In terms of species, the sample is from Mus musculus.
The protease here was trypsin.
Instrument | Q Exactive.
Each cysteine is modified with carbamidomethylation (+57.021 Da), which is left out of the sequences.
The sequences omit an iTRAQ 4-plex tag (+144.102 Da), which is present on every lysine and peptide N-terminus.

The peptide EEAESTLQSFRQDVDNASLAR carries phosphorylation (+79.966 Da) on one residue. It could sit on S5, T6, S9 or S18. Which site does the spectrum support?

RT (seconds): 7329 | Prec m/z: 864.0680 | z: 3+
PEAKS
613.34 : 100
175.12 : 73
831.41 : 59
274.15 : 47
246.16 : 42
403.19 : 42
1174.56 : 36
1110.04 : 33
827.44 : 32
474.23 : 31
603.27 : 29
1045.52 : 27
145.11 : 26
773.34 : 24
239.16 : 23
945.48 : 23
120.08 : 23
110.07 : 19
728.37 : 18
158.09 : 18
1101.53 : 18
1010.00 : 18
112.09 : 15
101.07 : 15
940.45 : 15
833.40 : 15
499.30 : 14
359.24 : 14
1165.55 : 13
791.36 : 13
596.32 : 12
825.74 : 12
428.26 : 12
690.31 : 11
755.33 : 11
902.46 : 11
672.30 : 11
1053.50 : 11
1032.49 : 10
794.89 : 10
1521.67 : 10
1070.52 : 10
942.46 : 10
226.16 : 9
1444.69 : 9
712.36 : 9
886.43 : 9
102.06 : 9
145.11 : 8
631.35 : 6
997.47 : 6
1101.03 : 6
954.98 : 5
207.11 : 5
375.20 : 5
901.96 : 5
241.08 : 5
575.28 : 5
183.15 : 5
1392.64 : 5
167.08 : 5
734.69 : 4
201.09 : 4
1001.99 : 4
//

What is seen for b13(2+) at 833.40, b15(2+) at 940.45 and b16(2+) at 997.47 fits S18 and does not fit S9. Judged by b6 at 791.36, b13(2+) at 833.40 and b15(2+) at 940.45, the fit is to S18 and not to T6. It is S18, and not S5, that fits b6 at 791.36, b13(2+) at 833.40 and b15(2+) at 940.45. The location is S18: EEAESTLQSFRQDVDNAS(+79.97)LAR.

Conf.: secure
What each peak is: y1 (175.12), y2 (246.16), y3 (359.24), b1 (274.15), b2 (403.19), b3 (474.23), b4 (603.27), b5 (690.31), b6 (791.36), b8 (1032.49), b13(2+) (833.40), b15(2+) (940.45), b16(2+) (997.47), y1-NH3 (158.09), y4-H3PO4 (428.26), y5-H3PO4 (499.30), y6-H3PO4 (613.34), y7-H3PO4 (728.37), y8-H3PO4 (827.44), y9-H3PO4 (942.46), y10-H3PO4 (1070.52), y14-H3PO4(2+) (794.89), y16-H3PO4(2+) (901.96), y17-H3PO4(2+) (945.48), y18-H3PO4(2+) (1010.00), y19-H3PO4(2+) (1045.52), y20-H3PO4(2+) (1110.04), b5-H2O (672.30), b6-H2O (773.34), b7-H2O (886.43), a2 (375.20), a4 (575.28), prec-H3PO4(3+) (831.41), int(EA) (201.09), immonium Q (101.07), immonium E (102.06), immonium R-NH3 (112.09), immonium F (120.08), intact tag (145.11)